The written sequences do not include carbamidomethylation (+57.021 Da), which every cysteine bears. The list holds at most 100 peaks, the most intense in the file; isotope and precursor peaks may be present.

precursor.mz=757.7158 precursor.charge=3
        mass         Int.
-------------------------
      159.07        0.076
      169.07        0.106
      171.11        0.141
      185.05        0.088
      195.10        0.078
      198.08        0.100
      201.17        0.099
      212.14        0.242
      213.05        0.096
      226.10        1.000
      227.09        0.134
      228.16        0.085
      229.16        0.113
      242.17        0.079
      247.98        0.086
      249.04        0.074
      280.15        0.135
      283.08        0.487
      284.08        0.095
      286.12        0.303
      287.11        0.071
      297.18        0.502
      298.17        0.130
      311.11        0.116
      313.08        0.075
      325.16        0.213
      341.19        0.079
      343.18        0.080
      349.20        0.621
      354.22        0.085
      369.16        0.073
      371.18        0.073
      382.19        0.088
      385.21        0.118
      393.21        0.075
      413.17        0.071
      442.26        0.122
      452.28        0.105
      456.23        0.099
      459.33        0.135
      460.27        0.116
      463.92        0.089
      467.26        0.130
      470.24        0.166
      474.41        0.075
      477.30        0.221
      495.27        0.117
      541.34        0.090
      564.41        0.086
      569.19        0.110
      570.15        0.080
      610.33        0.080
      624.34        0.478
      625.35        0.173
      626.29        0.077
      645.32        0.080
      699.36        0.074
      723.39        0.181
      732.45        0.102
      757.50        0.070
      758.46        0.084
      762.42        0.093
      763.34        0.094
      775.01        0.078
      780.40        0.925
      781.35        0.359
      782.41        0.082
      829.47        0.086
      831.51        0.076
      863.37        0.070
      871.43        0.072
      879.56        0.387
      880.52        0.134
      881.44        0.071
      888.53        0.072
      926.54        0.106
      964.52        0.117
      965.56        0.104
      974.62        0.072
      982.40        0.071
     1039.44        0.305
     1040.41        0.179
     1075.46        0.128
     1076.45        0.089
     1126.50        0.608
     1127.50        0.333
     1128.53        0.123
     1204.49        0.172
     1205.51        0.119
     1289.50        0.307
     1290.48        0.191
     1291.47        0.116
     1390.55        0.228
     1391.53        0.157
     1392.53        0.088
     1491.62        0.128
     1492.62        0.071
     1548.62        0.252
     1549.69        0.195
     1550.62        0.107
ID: GPAVGIDLGTTYSCVGVFQHGK[Label:13C(6)15N(2)]
Est. probability: 99%
Next best: -
Formula: C94[13C]6H155N25[15N]2O31S; Theoretical neutral mass: 2270.1245 Da; Precursor mass error: +0.5 ppm; Explained intensity: 56%; Cleavages seen: 13 of 21; Order not fixed by the main ion series: G1-A3, L8-T10, V15-V17, F18-Q19, G21-K22
Peak annotations: 226.10 -> b(3), 780.40 -> y(7) or b(9), 349.20 -> y(3), 1126.50 -> y(10), 297.18 -> a(4), 624.34 -> y(5), 879.56 -> y(8), 1127.50 -> y(10) M+1, 1289.50 -> y(11), 1039.44 -> y(9), 1548.62 -> y(14) or b(16), 212.14 -> y(2), 1390.55 -> y(12), 477.30 -> y(4) or b(6)-H2O, 325.16 -> b(4), 1290.48 -> y(11) M+1, 723.39 -> y(6) or b(8), 1040.41 -> y(9) M+1, 625.35 -> y(5) M+1, 1391.53 -> y(12) M+1, 880.52 -> y(8) M+1, 467.26 -> a(6), 1491.62 -> y(13) or b(15), 495.27 -> b(6), 964.52 -> b(11)-H2O, 198.08 -> a(3), 763.34 -> y(7)-NH3 or b(9)-NH3, 762.42 -> b(9)-H2O or y(7)-H2O, 382.19 -> b(5), 354.22 -> a(5), 645.32 -> y(11)²⁺, 610.33 -> b(7), 195.10 -> y(2)-NH3, 831.51 -> y(15)²⁺, 982.40 -> b(11), 863.37 -> b(10)-H2O

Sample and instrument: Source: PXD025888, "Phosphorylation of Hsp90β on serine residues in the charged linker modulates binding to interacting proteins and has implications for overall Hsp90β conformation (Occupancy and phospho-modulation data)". Source species: Homo sapiens. The data come from Orbitrap Fusion. Low-resolution MS/MS; allow 0.5 m/z on fragment masses.